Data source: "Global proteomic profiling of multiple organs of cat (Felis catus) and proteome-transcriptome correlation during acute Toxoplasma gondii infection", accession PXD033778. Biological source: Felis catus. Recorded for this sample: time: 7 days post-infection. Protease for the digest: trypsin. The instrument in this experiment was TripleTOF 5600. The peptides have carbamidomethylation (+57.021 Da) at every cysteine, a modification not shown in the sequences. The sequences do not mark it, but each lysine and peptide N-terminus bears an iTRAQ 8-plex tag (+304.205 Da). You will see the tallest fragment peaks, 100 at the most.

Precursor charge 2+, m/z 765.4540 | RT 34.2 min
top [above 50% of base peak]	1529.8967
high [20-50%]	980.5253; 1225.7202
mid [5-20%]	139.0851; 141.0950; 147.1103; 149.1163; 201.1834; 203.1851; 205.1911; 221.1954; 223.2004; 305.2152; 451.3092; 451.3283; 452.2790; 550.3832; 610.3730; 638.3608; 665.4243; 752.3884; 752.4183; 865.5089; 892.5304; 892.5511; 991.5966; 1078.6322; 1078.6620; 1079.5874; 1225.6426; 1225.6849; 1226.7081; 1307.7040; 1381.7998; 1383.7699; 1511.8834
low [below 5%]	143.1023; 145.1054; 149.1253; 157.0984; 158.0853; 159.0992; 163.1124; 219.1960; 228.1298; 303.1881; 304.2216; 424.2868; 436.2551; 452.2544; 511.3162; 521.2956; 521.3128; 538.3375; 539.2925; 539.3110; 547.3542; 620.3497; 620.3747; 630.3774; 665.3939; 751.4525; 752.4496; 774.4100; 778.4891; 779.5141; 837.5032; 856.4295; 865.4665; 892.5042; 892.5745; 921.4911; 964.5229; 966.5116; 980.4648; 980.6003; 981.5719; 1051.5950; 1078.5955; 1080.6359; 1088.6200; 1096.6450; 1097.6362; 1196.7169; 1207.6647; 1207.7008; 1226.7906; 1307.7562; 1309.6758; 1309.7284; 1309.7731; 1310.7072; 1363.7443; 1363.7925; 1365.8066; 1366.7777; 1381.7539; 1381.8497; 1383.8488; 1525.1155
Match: FSVNLDVK
Assignment confidence: confident
Also possible: none
Monoisotopic mass: 1528.9075 Da
Precursor mass error: -9.1 ppm
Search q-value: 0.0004
Source protein: Alpha-crystallin B chain (CRYAB, A0ABI7Z4K2)
Taxon: Felis catus
Observed mass: 1528.893 Da
Stretches of unproven order: none
Marked peaks: 424.2868: a1; 451.3092: y1; 452.2790: b1; 511.3162: a2; 521.2956: b2-H2O; 539.3110: b2; 550.3832: y2; 610.3730: a3; 620.3747: b3-H2O; 752.4183: b4; 778.4891: y4; 837.5032: a5; 865.5089: b5; 892.5304: y5; 980.5253: b6; 991.5966: y6; 1051.5950: a7; 1078.6322: y7; 1079.5874: b7; 1529.8967: precursor